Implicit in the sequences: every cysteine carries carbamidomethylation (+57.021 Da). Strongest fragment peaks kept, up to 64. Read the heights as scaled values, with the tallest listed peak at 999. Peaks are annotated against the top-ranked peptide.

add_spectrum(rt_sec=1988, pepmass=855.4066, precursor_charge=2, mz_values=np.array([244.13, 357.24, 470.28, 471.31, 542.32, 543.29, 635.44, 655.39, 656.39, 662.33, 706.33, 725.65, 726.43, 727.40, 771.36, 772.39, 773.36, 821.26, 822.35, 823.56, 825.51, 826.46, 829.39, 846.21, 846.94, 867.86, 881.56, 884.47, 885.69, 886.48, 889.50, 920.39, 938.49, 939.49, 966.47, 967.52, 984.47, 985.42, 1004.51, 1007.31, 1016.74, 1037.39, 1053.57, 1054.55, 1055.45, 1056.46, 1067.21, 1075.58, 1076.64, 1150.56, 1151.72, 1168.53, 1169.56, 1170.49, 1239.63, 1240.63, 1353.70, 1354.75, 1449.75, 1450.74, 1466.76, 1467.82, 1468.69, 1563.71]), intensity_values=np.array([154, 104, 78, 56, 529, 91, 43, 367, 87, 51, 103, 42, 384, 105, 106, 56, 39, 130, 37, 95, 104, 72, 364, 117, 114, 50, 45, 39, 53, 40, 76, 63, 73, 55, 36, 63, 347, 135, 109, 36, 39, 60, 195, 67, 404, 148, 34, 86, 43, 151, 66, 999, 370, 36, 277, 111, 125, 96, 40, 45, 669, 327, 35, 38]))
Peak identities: y2 (244.13), y3 (357.24), y4 (471.31), y5 (542.32), y5 M+1 (543.29), b5 (635.44), y6 (655.39), y6 M+1 (656.39), b6 (706.33), y7 (726.43), y7 M+1 (727.40), b7 (821.26), b7 M+1 (822.35), precursor-H2O++ (846.21), y8 (889.50), b8-H2O (966.47), b8-NH3 (967.52), b8 (984.47), b8 M+1 (985.42), y9 (1004.51), b9-H2O (1037.39), b9 (1055.45), b9 M+1 (1056.46), y10 (1075.58), y10 M+1 (1076.64), b10-H2O (1150.56), b10-H2O M+1 (1151.72), b10 (1168.53), b10 M+1 (1169.56), b11 (1239.63), b11 M+1 (1240.63), b12 (1353.70), b12 M+1 (1354.75), b13-NH3 (1449.75), b13-NH3 M+1 (1450.74), b13 (1466.76), b13 M+1 (1467.82), b14 (1563.71)
Rank 1: FTQEEADYAIANLPQ - 99%
Modifications: none
Molecular formula: C76H112N18O27
Monoisotopic mass: 1708.7944 Da
Error: +2.5 ppm
Matched intensity: 78%
Measured neutral mass: 1708.799 Da
Residues whose order the peaks leave open: F1-E5

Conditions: The biological source of the sample is Eubacterium limosum. Cleaved with trypsin. Instrument used: Orbitrap Fusion. Fragment m/z values are accurate only to about 0.5.